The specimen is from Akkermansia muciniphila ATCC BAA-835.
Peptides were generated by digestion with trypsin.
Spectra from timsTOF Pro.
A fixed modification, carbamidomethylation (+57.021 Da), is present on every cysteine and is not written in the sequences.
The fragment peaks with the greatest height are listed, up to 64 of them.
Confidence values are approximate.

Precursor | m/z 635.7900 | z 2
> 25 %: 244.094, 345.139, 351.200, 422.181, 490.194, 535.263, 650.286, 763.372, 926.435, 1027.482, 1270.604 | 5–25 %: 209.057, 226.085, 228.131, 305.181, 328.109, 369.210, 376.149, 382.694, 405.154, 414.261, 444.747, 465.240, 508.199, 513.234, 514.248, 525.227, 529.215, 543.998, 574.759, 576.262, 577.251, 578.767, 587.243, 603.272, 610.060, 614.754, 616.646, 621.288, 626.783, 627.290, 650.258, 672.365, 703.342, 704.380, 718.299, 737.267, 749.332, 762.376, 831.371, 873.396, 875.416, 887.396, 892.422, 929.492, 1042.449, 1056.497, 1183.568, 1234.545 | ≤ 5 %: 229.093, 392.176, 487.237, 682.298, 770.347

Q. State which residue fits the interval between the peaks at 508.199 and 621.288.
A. The gap amounts to 113.089; the matching residue is leucine or isoleucine (L/I) at residue mass 113.084.

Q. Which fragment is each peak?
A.
763.372 → y6+
650.286 → y5+
1027.482 → y8+
926.435 → y7+
244.094 → b2+
345.139 → b3+
535.263 → y4+
422.181 → y3+
490.194 → b4-H2O+
627.290 → precursor-H2O++ isotope
626.783 → precursor-H2O++
508.199 → b4+
603.272 → b5-H2O+
226.085 → b2-H2O+
621.288 → b5+
405.154 → y3-NH3+
578.767 → y9++
328.109 → b3-NH3+
718.299 → b6-H2O+
514.248 → y8++

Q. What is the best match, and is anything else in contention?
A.
1) NETYLDLCSR (prob. 0.99)